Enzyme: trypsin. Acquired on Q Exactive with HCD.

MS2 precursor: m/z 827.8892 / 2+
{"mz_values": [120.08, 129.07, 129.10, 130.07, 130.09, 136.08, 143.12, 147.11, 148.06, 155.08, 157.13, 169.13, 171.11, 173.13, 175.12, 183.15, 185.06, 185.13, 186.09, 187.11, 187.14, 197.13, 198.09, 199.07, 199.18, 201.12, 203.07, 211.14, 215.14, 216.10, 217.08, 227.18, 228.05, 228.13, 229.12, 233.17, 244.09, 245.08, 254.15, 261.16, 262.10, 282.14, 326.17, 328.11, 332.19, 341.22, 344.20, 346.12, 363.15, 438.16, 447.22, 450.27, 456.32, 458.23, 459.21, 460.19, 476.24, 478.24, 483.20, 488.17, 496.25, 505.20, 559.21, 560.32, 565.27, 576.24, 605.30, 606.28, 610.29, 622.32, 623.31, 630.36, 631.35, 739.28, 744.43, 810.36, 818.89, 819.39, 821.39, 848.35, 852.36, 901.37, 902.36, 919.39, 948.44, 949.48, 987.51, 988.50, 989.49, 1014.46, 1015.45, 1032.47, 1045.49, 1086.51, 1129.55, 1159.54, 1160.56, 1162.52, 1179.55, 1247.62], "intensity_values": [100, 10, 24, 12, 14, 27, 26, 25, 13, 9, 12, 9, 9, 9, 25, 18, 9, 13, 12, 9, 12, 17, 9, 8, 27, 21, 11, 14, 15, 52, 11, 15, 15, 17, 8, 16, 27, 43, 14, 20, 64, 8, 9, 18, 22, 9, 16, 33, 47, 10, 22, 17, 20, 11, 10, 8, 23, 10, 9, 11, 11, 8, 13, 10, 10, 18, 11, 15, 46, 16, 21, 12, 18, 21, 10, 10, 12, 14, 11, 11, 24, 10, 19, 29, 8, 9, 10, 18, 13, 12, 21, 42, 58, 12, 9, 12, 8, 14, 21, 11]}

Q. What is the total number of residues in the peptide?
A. The peptide is 16 residues long.

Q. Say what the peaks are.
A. y1 +E = 148.06, y2 +N = 262.10, y3 +T = 363.15, y4 +L = 476.24, y5 +F = 623.31, b2 +AG = 129.07, b3 +D = 244.09, b5 +FN = 505.20, b6 +A = 576.24, b9 +NSA = 848.35, b10 +A = 919.39, b11 +I = 1032.47, b12 +F = 1179.55, y2-17 = 245.08, y3-17 = 346.12, y4-18 = 458.23, y4-17 = 459.21, y5-18 = 605.30, y5-17 = 606.28, b5-17 = 488.17, b6-17 = 559.21, b10-18 = 901.37, b10-17 = 902.36, b11-18 = 1014.46, b11-17 = 1015.45, b12-17 = 1162.52, a3 = 216.10, prec-18^2 = 818.89, int AI-28 = 157.13, int AI = 185.13, int NA = 186.09, int LT-28 = 187.14, int LT-18 = 197.13, int LT = 215.14, int IF-28 = 233.17, int IF = 261.16, int AIF = 332.19, Imm-F = 120.08, prec-18^2 M+1 = 819.39

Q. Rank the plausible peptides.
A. AGDFNANSAAIFLTNE
Confidence: 0.99

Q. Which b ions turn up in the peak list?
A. b2, b3, b5, b6, b9, b10, b11 and b12.

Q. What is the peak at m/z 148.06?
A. m/z 148.06 is labelled y1, which refers to the last residue (E), charge 1+.